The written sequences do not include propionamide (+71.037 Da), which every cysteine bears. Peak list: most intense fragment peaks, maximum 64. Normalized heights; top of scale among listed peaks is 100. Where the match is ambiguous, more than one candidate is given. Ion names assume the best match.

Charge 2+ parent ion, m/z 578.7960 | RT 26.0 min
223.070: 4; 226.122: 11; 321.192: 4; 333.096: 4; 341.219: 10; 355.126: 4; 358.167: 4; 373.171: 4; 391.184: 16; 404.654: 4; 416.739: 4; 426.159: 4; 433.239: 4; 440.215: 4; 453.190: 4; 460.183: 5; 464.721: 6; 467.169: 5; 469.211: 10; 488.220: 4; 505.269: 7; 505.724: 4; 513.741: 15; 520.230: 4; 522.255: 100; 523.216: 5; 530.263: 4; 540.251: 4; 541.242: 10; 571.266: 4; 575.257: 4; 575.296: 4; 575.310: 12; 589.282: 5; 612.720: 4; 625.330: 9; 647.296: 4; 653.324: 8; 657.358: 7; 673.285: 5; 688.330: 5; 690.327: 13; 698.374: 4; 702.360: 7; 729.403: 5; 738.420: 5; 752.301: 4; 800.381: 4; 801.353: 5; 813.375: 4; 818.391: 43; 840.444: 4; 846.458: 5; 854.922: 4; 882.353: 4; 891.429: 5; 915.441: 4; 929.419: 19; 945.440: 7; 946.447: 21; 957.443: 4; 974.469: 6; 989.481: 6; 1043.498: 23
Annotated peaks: 321.192 b3-18 | 373.171 y3-18 | 391.184 y3 | 464.721 y8-18^2 | 513.741 y9-17^2 | 522.255 y9^2 | 575.310 y5 | 625.330 a6 | 653.324 b6 | 690.327 y6 | 800.381 y7-18 | 801.353 y7-17 | 818.391 y7 | 929.419 y8-17 | 946.447 y8 | 1043.498 y9
Candidate peptides:
#1 IPQQDALEDK (high)
Formula: C49H81N13O19 | Precursor mass error: +0.2 ppm | Backbone bonds with an ion: 7 of 9 | Source protein: FERM, ARHGEF and pleckstrin domain-containing protein 1 (FARP1, Q9Y4F1) | Protein's organism: Homo sapiens | Cleavage: one end was not made by the enzyme | Residues the ladder does not order: E8-K10

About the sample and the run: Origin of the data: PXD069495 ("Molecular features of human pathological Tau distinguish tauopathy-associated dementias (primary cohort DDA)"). Species of origin: Homo sapiens. Sample details: material: cerebral cortex; clinical group: Alzheimer disease; extract: sarkosyl-insoluble fraction. Enzyme used for proteolysis: trypsin. MS used: timsTOF Pro.